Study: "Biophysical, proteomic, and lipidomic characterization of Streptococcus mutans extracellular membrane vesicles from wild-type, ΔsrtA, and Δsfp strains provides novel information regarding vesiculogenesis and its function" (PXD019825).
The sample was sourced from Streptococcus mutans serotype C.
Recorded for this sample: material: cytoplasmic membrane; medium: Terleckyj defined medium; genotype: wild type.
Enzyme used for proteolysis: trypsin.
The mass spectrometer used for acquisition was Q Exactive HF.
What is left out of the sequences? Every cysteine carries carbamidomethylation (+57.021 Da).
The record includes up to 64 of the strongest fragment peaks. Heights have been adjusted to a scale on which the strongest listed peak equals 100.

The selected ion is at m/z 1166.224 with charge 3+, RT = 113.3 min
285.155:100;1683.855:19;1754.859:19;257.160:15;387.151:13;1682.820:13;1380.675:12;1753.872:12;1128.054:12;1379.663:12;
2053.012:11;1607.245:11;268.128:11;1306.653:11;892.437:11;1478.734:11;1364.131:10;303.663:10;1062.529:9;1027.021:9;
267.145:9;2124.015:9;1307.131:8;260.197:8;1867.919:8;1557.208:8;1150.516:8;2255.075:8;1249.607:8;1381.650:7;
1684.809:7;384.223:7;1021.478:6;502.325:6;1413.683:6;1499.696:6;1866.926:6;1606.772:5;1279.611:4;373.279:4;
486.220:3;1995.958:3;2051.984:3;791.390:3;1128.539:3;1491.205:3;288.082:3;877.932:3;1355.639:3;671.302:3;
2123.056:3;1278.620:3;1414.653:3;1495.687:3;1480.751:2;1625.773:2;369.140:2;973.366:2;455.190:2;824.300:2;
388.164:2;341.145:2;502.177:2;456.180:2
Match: NAVVDGDVDNGSVMAGQ[Deamidated]IAGFVTKEETCEEILK [80%]; else another sequence or form [20%]
Fragment annotation: {"b3": 285.155, "a3": 257.160, "internal VDGD": 387.151, "y14": 1682.820, "y11 isotope": 1380.675, "y15": 1753.872, "y20^2+": 1128.054, "y11": 1379.663, "y18": 2053.012, "b3-NH3": 268.128, "y24^2+": 1306.653, "y7": 892.437, "y12": 1478.734, "y25^2+": 1364.131, "y19^2+": 1062.529, "y18^2+": 1027.021, "b3-H2O": 267.145, "y19": 2124.015, "y2": 260.197, "y16 isotope": 1867.919, "y29^2+": 1557.208, "y9": 1150.516, "y20": 2255.075, "y23^2+": 1249.607, "b4": 384.223, "y8": 1021.478, "y4": 502.325, "y26^2+": 1413.683, "y28^2+": 1499.696, "y16": 1866.926, "y30^2+": 1606.772, "y3": 373.279, "y17": 1995.958, "y6": 791.390, "y28-NH3^2+": 1491.205, "internal DGD": 288.082, "y25-NH3^2+": 1355.639, "b7": 671.302, "y10": 1278.620}